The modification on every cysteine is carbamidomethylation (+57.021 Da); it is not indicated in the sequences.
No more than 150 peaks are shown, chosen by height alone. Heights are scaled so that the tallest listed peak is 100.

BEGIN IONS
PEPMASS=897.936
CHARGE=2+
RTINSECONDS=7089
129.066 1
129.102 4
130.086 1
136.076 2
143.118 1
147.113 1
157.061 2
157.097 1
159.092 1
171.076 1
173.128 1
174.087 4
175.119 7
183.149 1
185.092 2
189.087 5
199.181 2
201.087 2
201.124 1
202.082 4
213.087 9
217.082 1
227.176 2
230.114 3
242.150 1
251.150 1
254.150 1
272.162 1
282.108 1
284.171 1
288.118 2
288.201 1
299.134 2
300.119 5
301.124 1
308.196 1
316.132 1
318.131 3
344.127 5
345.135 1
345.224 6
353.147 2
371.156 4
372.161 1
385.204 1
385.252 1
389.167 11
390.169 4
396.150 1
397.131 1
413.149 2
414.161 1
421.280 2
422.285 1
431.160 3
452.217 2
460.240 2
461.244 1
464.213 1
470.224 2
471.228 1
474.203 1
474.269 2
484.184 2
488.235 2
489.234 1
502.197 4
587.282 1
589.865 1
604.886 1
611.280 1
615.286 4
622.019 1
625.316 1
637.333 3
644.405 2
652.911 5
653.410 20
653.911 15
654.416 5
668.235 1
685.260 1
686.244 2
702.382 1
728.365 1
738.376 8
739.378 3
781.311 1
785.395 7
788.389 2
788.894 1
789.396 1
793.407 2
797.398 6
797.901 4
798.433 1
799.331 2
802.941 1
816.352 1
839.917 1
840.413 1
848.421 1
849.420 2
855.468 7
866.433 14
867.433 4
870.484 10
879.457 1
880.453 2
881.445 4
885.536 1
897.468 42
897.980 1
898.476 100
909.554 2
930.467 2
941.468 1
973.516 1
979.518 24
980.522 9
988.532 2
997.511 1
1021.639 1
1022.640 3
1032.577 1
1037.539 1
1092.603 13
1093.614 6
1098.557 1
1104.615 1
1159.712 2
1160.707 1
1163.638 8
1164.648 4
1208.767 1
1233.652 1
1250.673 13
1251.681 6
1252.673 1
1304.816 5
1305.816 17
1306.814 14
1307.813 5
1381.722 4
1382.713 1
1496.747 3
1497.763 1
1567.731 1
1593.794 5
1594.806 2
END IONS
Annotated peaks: 136.076 (imm Y), 157.097 (internal SP-CO), 174.087 (a2), 175.119 (y1), 185.092 (internal SP), 199.181 (internal IL-CO), 202.082 (b2), 213.087 (internal PD), 227.176 (internal IL), 230.114 (internal QT), 242.150 (internal LQ), 254.150 (internal SAI-H2O), 272.162 (internal SAI), 282.108 (b3-NH3), 288.201 (y2), 299.134 (b3), 300.119 (internal SPD), 301.124 (internal SPD isotope), 344.127 (internal PDM), 345.224 (y3), 396.150 (b4-H2O), 397.131 (b4-NH3), 414.161 (b4), 431.160 (internal SPDM), 474.269 (y4), 502.197 (internal PDMSA), 637.333 (y5), 685.260 (b7-H2O), 686.244 (b7-NH3), 738.376 (y6), 739.378 (y6 isotope), 788.389 (y14-H2O++), 788.894 (y14-H2O++ isotope), 789.396 (y14-H2O++ 2nd isotope), 797.398 (y14++), 797.901 (y14++ isotope), 799.331 (b8-NH3), 816.352 (b8), 848.421 (y7-H2O), 866.433 (y7), 867.433 (y7 isotope), 979.518 (y8), 980.522 (y8 isotope), 1092.603 (y9), 1093.614 (y9 isotope), 1163.638 (y10), 1164.648 (y10 isotope), 1233.652 (y11-NH3), 1250.673 (y11), 1251.681 (y11 isotope), 1381.722 (y12), 1496.747 (y13), 1497.763 (y13 isotope), 1593.794 (y14), 1594.806 (y14 isotope)
Matches:
1. NSPDMSAILQTYEGLR 0.99
Calculated mass: 1793.8618 Da; Matched intensity: 37%; Bond coverage: 14 of 15; Order not fixed by the main ion series: N1-S2

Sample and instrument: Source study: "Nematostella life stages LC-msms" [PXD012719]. Sample: Nematostella vectensis. Peptides were generated by digestion with trypsin. The fragmentation method was HCD, and the measurements were made on Q Exactive.